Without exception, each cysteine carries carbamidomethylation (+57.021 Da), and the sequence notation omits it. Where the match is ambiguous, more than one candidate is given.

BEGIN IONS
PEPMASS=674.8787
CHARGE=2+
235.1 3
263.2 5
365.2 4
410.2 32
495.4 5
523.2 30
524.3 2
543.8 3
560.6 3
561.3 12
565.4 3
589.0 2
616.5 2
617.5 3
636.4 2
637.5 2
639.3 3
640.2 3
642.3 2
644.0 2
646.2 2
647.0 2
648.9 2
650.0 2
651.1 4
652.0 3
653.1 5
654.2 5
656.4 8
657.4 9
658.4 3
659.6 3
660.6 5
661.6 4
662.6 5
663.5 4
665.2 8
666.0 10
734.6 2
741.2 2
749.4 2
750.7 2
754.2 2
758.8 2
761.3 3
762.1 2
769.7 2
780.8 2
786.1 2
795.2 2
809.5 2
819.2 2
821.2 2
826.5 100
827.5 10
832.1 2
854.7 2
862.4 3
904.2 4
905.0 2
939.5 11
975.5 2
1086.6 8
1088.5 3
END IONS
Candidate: DFFIPLELINK
Reliability: 99%
Modified residues: none; Calculated monoisotopic mass: 1347.7438 Da; Precursor error: -0.7 ppm; Neutral mass: 1347.743 Da
Identified fragments: y6++ = 365.2, y7 = 826.5, y8 = 939.5, y9 = 1086.6, y9++ = 543.8, b2 = 263.2, b3 = 410.2, b4 = 523.2, b7 = 862.4, b8 = 975.5, b9 = 1088.5, y7-NH3 = 809.5, a2 = 235.1, precursor-H2O++ = 666.0, b4 isotope = 524.3, y7 isotope = 827.5

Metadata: Source species: Magallana gigas. The digest was prepared with trypsin. Fragment masses are of low resolution, good to about 0.5 m/z.